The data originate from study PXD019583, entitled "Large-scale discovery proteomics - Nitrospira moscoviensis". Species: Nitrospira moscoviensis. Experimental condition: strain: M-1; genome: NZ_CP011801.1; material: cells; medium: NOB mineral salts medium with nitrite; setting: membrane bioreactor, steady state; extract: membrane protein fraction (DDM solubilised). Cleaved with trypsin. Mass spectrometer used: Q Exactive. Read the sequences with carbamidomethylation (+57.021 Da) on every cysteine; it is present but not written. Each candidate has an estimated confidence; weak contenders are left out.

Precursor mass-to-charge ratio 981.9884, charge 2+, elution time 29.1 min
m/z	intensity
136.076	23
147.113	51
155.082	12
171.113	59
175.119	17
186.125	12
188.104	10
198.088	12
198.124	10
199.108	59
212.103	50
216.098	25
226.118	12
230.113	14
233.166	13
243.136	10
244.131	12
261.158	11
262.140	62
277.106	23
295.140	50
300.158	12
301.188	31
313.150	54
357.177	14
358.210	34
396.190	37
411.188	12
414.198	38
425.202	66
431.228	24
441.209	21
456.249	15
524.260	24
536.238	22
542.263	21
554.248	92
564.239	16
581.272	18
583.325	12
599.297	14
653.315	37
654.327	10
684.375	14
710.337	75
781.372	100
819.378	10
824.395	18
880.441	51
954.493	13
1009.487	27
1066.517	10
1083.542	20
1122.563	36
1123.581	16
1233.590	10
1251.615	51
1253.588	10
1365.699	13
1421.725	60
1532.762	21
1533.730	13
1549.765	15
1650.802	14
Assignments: 781.372 = y7, 554.248 = y4, 710.337 = y6, 425.202 = y3, 262.140 = y2, 1421.725 = y13, 199.108 = b2, 171.113 = a2, 313.150 = b3, 147.113 = y1, 880.441 = y8, 1251.615 = y11, 212.103 = internal-PN, 295.140 = b3-H2O, 414.198 = b4, 653.315 = y5, 396.190 = b4-H2O, 1122.563 = y10, 1009.487 = y9, 216.098 = internal-NT, 136.076 = imm. Y, 536.238 = y4-H2O, 441.209 = internal-PNTQ, 542.263 = b5, 1532.762 = y14-NH3, 1083.542 = b10, 581.272 = b6-H2O, 1549.765 = y14, 357.177 = internal-EVAG, 1650.802 = y15, 230.113 = internal-TQ, 954.493 = b9, 198.088 = internal-NT-H2O, 300.158 = internal-GLE, 244.131 = y2-H2O, 243.136 = internal-LE, 1233.590 = y11-H2O, 1066.517 = b10-NH3, 188.104 = internal-NT-CO
Hits:
1) TPNTQGLELEVAGVEYDK [99%]
Chemical formula: C85H135N21O32
Monoisotopic mass: 1961.9582 Da
Precursor mass error: +2.1 ppm
Bonds covered: 15 of 17
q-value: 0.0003
Protein match: Putative Mercuric reductase (NITMOv2_1011, A0A0K2G917)
Position in protein: 305-322